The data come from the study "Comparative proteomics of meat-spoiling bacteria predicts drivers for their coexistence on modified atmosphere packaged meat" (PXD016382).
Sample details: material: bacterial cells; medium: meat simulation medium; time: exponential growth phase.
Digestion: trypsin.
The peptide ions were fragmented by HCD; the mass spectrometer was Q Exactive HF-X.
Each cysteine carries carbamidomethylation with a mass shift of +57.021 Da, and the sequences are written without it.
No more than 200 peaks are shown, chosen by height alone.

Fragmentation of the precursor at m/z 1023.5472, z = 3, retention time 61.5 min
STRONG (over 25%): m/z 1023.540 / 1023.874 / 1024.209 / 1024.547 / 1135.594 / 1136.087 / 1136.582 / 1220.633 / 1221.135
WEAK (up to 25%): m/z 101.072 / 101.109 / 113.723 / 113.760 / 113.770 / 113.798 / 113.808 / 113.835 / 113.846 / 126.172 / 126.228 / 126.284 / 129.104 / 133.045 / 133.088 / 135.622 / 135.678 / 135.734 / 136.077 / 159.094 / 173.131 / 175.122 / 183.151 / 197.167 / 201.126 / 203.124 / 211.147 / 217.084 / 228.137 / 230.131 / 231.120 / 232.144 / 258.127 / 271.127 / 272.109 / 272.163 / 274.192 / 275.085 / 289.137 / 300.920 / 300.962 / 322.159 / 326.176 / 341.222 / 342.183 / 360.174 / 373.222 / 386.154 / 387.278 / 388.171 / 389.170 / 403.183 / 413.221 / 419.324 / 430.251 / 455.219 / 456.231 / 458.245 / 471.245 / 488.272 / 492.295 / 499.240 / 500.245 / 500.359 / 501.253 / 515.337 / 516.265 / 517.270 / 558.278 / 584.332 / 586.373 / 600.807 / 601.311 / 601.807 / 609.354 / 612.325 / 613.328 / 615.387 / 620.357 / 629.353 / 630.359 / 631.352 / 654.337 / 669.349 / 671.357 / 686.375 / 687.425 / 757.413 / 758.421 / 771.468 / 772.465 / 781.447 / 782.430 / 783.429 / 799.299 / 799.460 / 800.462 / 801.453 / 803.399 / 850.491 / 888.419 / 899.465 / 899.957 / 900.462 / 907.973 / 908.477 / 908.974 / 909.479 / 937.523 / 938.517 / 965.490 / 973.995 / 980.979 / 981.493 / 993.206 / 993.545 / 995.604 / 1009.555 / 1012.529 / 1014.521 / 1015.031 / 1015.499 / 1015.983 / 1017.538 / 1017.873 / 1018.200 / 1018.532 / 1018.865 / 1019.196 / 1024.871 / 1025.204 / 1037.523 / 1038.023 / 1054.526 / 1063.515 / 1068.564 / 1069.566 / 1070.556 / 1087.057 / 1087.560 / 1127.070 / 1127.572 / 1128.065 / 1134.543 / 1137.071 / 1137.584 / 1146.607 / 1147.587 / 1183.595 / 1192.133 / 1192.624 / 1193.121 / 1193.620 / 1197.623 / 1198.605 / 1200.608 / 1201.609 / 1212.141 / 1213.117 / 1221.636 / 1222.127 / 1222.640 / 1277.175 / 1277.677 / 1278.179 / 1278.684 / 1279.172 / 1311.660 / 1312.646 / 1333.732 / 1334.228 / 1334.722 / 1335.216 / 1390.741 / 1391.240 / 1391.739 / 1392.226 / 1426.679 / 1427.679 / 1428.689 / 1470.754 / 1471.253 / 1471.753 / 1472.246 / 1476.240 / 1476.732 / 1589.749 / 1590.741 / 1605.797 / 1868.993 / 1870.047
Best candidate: KCNLLGLPVITATQMLDSMQNNPRPTR
P(correct): 0.90
Precursor mass error: +15.3 ppm; Bond coverage: 13 of 26; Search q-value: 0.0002; Protein match: Pyruvate kinase (pyk, A0A1D2LXA8); Location: 267-293; Protein's organism: Brochothrix thermosphacta; Precursor neutral mass: 3067.620 Da
Fragment assignments: 1023.874 (parent+++ M+1), 1024.547 (parent+++ M+3), 1024.209 (parent+++ M+2), 1023.540 (parent+++), 1136.087 (y20++ M+1), 1135.594 (y20++), 1221.135 (y22++ M+1), 1220.633 (y22++), 1136.582 (y20++ M+2), 1221.636 (y22++ M+2), 1277.677 (y23++ M+1), 1277.175 (y23++), 799.460 (b7), 1278.179 (y23++ M+2), 1391.240 (y25++ M+1), 629.353 (b5), 600.807 (y10++), 1471.253 (y26++ M+1), 1390.741 (y25++), 1391.739 (y25++ M+2), 1222.127 (y22++ M+3), 1471.753 (y26++ M+2), 1018.532 (parent-NH3+++ M+2), 388.171 (internal CNL), 1018.200 (parent-NH3+++ M+1), 1017.873 (parent-NH3+++), 1192.133 (y21++), 516.265 (b4), 601.311 (y10++ M+1), 1334.228 (y24++ M+1), 1470.754 (y26++), 289.137 (b2), 499.240 (b4-NH3), 175.122 (y1), 1278.684 (y23++ M+3), 800.462 (b7 M+1), 1200.608 (y10), 612.325 (b5-NH3), 275.085 (internal CN), 1018.865 (parent-NH3+++ M+3), 1333.732 (y24++), 1334.722 (y24++ M+2), 630.359 (b5 M+1), 386.154 (b3-NH3), 782.430 (b7-NH3), 686.375 (b6), 1472.246 (y26++ M+3), 488.272 (a4), 771.468 (a7), 1201.609 (y10 M+1), 272.109 (b2-NH3), 501.253 (internal CNLL), 271.127 (b2-H2O), 517.270 (b4 M+1), 403.183 (b3), 1127.572 (y20-NH3++ M+1), 1017.538 (parent-H2O+++), 980.979 (y17++), 669.349 (b6-NH3), 1037.523 (y18++), 133.045 (imm. C(cam)), 373.222 (y3), 783.429 (b7-NH3 M+1), 341.222 (internal NLL), 1087.560 (y19++ M+1), 101.109 (a1), 613.328 (b5-NH3 M+1), 183.151 (internal LP-CO), 1335.216 (y24++ M+3), 772.465 (a7 M+1), 389.170 (internal CNL M+1), 1087.057 (y19++), 781.447 (b7-H2O), 228.137 (internal NL), 1038.023 (y18++ M+1), 1183.595 (y10-NH3), 1127.070 (y20-NH3++), 1868.993 (b17), 965.490 (y8-NH3), 101.072 (imm. Q), 211.147 (internal LP), 1128.065 (y20-NH3++ M+2), 1213.117 (b22-H2O++), 1212.141 (y22-NH3++), 500.245 (b4-NH3 M+1), 609.354 (y5-NH3)
Probable co-eluting peptide: TVAWYDNEMSYTAQLVR, 2+, precursor 1024.00. Ions: 201.126 (b2), 272.163 (b3), 274.192 (y2), 387.278 (y3), 458.245 (b4), 515.337 (y4), 586.373 (y5), 687.425 (y6), 850.491 (y7), 937.523 (y8), 1068.564 (y9), 1311.660 (y11), 1426.679 (y12), 1589.749 (y13)